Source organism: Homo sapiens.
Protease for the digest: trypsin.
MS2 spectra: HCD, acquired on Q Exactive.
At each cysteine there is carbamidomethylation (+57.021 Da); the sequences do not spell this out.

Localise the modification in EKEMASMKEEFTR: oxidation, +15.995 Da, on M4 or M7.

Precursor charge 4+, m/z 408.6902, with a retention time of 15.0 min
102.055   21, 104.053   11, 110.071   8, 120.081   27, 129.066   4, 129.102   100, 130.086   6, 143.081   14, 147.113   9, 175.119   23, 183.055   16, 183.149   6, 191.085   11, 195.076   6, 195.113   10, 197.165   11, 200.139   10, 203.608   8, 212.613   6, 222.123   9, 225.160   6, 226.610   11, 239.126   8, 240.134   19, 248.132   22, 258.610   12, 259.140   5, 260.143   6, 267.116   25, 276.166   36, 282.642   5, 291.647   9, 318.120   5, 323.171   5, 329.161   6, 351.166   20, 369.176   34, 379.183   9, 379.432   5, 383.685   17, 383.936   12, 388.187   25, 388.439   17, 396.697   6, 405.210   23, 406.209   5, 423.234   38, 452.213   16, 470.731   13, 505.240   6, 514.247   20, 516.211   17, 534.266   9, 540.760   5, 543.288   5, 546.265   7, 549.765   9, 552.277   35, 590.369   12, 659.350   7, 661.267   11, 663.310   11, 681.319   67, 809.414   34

ion(s): y(7)^2+ at 470.731, y(8)^2+ at 514.247 and y(9)^2+ at 549.765 | fits: M4 | does not fit: M7. The modification is on M4: EKEM(+15.99)ASMKEEFTR.

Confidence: secure
Marked peaks: a(1) at 102.06, Imm-M at 104.05, Imm-F at 120.08, y(1) at 175.12, y(3)-17^2+ at 203.61, b(2)-18 at 240.13, b(4)-18^2+ at 258.61, y(2)-17 at 259.14, int MK at 260.14, y(2) at 276.17, b(3)-18 at 369.18, y(6)-17^2+ at 396.70, y(6)^2+ at 405.21, y(3)-17 at 406.21, y(3) at 423.23, y(7)^2+ at 470.73, y(8)-18^2+ at 505.24, y(8)^2+ at 514.25, b(4)-18 at 516.21, y(4)-18 at 534.27, y(9)-18^2+ at 540.76, y(9)^2+ at 549.77, y(4) at 552.28, y(5)-18 at 663.31, y(5) at 681.32, y(6) at 809.41